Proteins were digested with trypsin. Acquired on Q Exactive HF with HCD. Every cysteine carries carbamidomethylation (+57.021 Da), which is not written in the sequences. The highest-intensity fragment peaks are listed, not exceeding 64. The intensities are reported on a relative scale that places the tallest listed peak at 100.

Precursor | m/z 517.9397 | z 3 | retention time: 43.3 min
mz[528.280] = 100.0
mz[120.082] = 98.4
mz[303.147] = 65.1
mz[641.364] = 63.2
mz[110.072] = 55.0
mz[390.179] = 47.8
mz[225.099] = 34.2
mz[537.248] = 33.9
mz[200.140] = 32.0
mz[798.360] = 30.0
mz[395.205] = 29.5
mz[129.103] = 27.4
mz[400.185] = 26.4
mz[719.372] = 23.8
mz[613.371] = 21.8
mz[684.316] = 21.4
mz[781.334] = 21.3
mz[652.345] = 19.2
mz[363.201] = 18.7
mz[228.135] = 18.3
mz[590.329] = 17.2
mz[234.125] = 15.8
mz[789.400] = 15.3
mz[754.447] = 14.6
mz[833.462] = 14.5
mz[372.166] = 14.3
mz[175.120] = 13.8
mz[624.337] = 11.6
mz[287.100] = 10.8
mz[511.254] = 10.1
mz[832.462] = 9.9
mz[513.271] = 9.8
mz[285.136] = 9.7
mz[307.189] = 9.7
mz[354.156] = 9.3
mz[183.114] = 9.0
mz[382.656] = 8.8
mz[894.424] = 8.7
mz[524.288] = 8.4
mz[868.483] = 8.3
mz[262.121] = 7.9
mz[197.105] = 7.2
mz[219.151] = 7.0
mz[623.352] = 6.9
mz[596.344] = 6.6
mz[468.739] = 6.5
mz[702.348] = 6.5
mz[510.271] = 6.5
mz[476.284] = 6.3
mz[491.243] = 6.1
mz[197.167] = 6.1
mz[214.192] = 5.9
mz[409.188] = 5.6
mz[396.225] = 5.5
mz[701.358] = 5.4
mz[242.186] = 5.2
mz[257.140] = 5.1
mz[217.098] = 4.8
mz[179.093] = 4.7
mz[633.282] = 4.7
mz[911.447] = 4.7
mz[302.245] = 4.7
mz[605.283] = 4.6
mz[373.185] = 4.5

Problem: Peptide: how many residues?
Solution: 13 residues in total.

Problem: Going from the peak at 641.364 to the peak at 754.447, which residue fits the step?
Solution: That is a gap of 113.083, so it matches leucine or isoleucine (L/I) (residue mass 113.084).

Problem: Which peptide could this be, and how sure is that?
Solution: KIGNDLLNFFSHF
Confidence in the match: firm, 99%

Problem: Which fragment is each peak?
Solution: 110.07 (imm H) | 120.08 (imm F) | 197.11 (internal SH-CO) | 200.14 (internal LN-CO) | 214.19 (a2) | 225.10 (internal SH) | 228.14 (internal LN) | 234.13 (internal NF-CO) | 242.19 (b2) | 262.12 (internal NF) | 285.14 (y2-H2O) | 287.10 (internal GND) | 303.15 (y2) | 372.17 (y3-H2O) | 390.18 (y3) | 396.23 (b4-NH3) | 400.19 (internal IGND) | 409.19 (internal NFF) | 510.27 (b5-H2O) | 511.25 (b5-NH3) | 528.28 (b5) | 537.25 (y4) | 613.37 (a6) | 623.35 (b6-H2O) | 624.34 (b6-NH3) | 641.36 (b6) | 684.32 (y5) | 754.45 (b7) | 781.33 (y6-NH3) | 798.36 (y6) | 894.42 (y7-NH3) | 911.45 (y7)

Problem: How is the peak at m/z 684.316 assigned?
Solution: Peak m/z 684.316 -> y5: the last 5 residues (FFSHF), charge 1+.

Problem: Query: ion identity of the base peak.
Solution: The peak at m/z 528.280 is assigned to b5, which represents the first 5 residues (KIGND), charge 1+.

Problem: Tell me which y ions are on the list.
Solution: y2, y3, y4, y5, y6 and y7.

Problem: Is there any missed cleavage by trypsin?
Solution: It contains 1, located after K1.